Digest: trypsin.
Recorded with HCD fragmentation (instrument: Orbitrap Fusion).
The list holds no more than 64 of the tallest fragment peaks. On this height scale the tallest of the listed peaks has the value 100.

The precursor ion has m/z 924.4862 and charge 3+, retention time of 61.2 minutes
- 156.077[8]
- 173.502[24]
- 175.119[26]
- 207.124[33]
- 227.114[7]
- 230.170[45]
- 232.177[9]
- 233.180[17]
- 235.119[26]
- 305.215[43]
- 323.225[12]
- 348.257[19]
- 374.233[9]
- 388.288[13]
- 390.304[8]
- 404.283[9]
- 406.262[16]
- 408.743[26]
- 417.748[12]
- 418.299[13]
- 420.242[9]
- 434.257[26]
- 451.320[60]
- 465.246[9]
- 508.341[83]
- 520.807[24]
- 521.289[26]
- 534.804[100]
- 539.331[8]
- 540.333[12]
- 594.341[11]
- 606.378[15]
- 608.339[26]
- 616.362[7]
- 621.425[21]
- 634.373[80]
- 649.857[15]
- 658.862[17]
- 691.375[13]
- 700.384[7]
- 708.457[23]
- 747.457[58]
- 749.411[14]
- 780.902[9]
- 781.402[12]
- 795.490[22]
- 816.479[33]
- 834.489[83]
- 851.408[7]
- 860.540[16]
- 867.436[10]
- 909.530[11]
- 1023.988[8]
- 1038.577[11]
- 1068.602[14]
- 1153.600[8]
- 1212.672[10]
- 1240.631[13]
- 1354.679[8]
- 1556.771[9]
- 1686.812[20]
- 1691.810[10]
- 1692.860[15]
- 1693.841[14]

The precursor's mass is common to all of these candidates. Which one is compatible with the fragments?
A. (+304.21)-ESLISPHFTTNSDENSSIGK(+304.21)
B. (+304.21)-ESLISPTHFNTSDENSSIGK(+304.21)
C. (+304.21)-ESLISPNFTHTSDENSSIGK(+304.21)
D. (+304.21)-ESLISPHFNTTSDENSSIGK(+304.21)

Candidate A. How many b and y ions does each candidate match? 21 for A, 16 for B, 15 for C and 19 for D.

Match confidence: very high, 99%
Peak assignments: 207.12 -> internal PH-CO | 235.12 -> internal PH | 305.22 -> whole tag | 406.26 -> a1 | 434.26 -> b1 | 451.32 -> y1 | 508.34 -> y2 | 521.29 -> b2 | 534.80 -> b7^2 | 606.38 -> a3 | 608.34 -> b8^2 | 616.36 -> b3-H2O | 621.43 -> y3 | 634.37 -> b3 | 649.86 -> b9-H2O^2 | 658.86 -> b9^2 | 700.38 -> b10-H2O^2 | 708.46 -> y4 | 747.46 -> b4 | 795.49 -> y5 | 816.48 -> b5-H2O | 834.49 -> b5 | 867.44 -> b13^2 | 909.53 -> y6 | 1023.99 -> b16-NH3^2 | 1038.58 -> y7 | 1068.60 -> b7 | 1153.60 -> y8 | 1240.63 -> y9 | 1354.68 -> y10 | 1556.77 -> y12 | 1686.81 -> y13-NH3